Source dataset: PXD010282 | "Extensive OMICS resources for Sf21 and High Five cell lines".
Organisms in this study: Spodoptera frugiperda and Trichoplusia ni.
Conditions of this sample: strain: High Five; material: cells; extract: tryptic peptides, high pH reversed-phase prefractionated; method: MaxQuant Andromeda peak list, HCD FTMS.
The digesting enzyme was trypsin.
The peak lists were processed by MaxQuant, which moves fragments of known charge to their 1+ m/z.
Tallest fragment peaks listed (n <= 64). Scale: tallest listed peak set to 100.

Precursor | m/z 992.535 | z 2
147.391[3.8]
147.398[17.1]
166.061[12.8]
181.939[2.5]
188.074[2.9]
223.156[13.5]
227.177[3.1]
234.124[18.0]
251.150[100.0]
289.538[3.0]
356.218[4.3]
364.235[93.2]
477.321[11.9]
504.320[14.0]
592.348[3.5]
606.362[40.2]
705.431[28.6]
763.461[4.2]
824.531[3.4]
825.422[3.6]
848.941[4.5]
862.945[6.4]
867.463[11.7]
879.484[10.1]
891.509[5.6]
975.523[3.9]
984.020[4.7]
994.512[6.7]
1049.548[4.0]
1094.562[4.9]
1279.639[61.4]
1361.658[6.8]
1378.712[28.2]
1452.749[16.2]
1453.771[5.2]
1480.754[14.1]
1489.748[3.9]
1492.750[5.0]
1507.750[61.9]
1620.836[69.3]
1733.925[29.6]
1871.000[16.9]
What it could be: none found
Observed mass: 1983.055 Da